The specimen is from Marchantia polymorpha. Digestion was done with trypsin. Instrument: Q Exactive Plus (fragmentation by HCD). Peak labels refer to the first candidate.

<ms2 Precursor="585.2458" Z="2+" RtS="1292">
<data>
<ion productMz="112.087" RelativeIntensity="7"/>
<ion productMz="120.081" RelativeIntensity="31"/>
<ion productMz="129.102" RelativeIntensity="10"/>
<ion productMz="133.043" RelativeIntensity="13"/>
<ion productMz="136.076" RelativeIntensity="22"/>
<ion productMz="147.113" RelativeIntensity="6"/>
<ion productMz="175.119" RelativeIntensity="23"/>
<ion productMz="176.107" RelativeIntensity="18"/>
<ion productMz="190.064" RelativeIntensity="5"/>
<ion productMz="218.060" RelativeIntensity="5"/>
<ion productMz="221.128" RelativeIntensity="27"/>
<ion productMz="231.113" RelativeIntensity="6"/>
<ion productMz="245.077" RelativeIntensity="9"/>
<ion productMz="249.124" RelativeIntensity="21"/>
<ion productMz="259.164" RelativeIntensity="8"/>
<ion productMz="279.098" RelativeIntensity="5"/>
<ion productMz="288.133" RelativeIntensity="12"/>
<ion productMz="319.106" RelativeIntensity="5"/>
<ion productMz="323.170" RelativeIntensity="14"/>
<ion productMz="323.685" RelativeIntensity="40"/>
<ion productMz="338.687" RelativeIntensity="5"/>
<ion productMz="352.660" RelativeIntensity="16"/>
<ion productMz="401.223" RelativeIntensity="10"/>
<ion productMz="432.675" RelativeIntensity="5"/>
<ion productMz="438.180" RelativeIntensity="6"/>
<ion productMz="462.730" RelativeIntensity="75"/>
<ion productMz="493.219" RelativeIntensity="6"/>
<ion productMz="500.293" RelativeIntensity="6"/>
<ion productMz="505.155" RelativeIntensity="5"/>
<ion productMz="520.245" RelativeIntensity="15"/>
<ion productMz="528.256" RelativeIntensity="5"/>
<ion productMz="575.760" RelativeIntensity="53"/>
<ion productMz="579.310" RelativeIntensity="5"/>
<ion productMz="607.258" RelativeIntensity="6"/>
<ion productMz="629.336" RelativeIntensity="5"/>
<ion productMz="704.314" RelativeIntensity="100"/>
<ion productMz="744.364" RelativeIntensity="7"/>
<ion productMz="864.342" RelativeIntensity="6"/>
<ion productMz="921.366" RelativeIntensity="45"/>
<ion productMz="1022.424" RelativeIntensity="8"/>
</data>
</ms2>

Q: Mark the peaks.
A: 175.119: y1+ +R | 493.219: y4+ +GC(cam)T | 607.258: y5+ +N | 704.314: y6+ +P | 352.660: y6++ | 864.342: y7+ +C(cam) | 432.675: y7++ | 921.366: y8+ +G | 249.124: b2+ +FT | 231.113: b2-H2O+ | 288.133: b3-H2O+ | 221.128: a2+ | 190.064: int. GC(cam)-CO | 218.060: int. GC(cam) | 319.106: int. TGC(cam) | 112.087: Imm-R-NH3 | 120.081: Imm-F | 133.043: Imm-C(cam)

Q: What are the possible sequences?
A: FTGC(cam)PNGC(cam)TR (99%)